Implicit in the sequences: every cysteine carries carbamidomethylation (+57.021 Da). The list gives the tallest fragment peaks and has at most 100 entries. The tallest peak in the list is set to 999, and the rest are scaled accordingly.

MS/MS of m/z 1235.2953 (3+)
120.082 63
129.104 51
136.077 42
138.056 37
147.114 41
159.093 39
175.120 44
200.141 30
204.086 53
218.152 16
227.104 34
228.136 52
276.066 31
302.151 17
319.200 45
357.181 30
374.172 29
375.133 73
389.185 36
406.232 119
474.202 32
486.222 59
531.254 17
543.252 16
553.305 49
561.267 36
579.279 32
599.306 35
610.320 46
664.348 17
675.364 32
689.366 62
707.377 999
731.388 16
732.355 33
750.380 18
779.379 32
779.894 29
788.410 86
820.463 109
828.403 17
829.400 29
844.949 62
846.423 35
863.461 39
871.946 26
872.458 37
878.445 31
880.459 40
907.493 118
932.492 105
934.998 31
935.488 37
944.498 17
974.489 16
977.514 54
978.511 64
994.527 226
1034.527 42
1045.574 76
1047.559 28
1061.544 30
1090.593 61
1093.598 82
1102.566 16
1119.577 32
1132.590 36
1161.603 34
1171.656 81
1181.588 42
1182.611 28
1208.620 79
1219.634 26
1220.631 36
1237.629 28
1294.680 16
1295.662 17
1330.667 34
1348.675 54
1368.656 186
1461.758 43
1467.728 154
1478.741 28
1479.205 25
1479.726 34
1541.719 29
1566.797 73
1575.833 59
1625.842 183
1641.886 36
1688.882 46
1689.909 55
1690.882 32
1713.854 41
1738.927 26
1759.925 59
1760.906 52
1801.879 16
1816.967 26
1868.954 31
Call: LDQELPHVLSSELNLAGSSFVVCDVSSLPGFSTAK
Posterior probability: 0.99
Lower-ranked matches: none
Monoisotopic mass: 3702.8451 Da; Intensity explained: 69%; Measured neutral mass: 3702.864 Da
Fragment matches: 120.08: immonium F, 129.10: y1-H2O, 147.11: y1, 200.14: y2-H2O, 218.15: y2, 228.14: int. LN, 276.07: int. CD, 302.15: int. PGF, 319.20: y3, 357.18: b3, 375.13: int. VCD, 389.19: int. PGFS, 406.23: y4, 474.20: int. VVCD, 486.22: b4, 553.31: y5, 561.27: int. PGFSTA, 599.31: b5, 610.32: y6, 689.37: y7-H2O, 707.38: y7, 731.39: b13++, 779.89: b14-NH3++, 788.41: b14++, 820.46: y8, 844.95: b15++, 871.95: b16-NH3++, 880.46: b16++, 907.49: y9, 932.49: b8, 977.51: y10-NH3, 978.51: y10-NH3 M+1, 994.53: y10, 1045.57: b9, 1093.60: y11, 1132.59: b10, 1208.62: y12, 1219.63: b11, 1220.63: b11 M+1, 1330.67: b12-H2O, 1348.68: b12, 1368.66: y13, 1461.76: b13, 1467.73: y14, 1566.80: y15, 1575.83: b14, 1688.88: b15, 1713.85: y16, 1759.93: b16, 1816.97: b17

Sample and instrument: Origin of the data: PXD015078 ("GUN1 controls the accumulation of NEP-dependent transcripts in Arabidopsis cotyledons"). Species sampled: Arabidopsis thaliana. Digestion enzyme: trypsin. Spectra were acquired on Q Exactive.